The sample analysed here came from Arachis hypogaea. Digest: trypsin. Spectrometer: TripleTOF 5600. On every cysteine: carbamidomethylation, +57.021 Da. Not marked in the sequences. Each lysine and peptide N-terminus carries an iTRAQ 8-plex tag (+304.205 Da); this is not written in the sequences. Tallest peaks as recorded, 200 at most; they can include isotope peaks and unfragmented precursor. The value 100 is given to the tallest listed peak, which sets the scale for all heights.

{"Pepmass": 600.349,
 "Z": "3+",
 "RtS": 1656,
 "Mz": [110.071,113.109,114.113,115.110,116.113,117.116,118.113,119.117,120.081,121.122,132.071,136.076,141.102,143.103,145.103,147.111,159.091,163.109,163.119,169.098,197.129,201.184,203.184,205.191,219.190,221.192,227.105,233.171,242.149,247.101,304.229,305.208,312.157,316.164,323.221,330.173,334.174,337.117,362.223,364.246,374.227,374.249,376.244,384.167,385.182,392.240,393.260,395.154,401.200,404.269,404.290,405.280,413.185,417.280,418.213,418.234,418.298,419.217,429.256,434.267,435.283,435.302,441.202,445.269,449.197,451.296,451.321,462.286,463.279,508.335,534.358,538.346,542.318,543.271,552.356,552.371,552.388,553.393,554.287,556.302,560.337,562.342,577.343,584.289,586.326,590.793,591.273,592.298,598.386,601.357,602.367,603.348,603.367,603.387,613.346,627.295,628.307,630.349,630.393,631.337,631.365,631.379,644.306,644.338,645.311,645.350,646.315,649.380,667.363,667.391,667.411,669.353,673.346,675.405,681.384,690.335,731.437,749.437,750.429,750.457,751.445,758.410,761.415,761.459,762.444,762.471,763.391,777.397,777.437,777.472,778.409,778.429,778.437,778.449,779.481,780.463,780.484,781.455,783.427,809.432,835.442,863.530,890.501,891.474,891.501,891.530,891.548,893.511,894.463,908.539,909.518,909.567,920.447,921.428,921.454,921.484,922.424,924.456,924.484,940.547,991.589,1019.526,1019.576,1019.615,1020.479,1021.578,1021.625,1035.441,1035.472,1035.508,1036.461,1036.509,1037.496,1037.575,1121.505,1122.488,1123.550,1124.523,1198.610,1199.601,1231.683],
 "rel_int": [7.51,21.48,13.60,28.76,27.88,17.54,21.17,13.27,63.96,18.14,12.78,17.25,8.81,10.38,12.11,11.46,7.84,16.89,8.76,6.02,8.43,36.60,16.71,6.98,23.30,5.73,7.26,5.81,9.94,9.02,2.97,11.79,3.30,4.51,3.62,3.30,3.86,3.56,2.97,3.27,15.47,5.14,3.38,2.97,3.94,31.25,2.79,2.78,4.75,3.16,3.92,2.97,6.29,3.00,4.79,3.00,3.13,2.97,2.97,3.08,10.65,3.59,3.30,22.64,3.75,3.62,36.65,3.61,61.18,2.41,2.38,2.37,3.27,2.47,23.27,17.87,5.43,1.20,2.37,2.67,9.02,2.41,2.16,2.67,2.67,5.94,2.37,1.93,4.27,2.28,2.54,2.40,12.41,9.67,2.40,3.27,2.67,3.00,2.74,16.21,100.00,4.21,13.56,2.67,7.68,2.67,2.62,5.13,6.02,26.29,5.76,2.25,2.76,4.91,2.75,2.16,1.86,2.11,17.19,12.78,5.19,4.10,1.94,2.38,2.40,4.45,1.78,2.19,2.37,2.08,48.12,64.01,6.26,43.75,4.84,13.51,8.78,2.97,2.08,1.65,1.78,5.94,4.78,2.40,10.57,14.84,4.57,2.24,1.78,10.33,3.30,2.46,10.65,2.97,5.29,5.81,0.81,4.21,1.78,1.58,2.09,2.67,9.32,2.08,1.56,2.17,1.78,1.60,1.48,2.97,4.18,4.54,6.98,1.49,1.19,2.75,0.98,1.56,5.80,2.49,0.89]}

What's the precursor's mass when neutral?
Applying (m/z − 1.00728) × 3 yields 1798.025 Da.

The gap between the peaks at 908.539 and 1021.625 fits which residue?
They sit 113.086 apart, and that matches leucine or isoleucine (L/I) (residue mass 113.084).

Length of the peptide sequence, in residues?
Residues: 11.

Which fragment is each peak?
tag reporter	113.11
tag reporter	114.11
tag reporter	115.11
tag reporter	116.11
tag reporter	117.12
tag reporter	118.11
tag reporter	119.12
tag reporter	121.12
PAF internal	316.16
a1	364.25
b1	392.24
a2	435.28
b2-18	445.27
y1	451.32
b2	463.28
y2-18	534.36
b3-18	542.32
y2	552.37
b3	560.34
b4	631.37
y3-18	649.38
y3	667.39
y4-18	762.47
b5	778.44
y4	780.48
a6	863.53
y5-17	891.50
b6	891.53
y5	908.54
a7	991.59
b7	1019.58
y6	1021.63

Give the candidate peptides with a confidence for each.
SAPAFIQLDTK
Posterior probability: 99%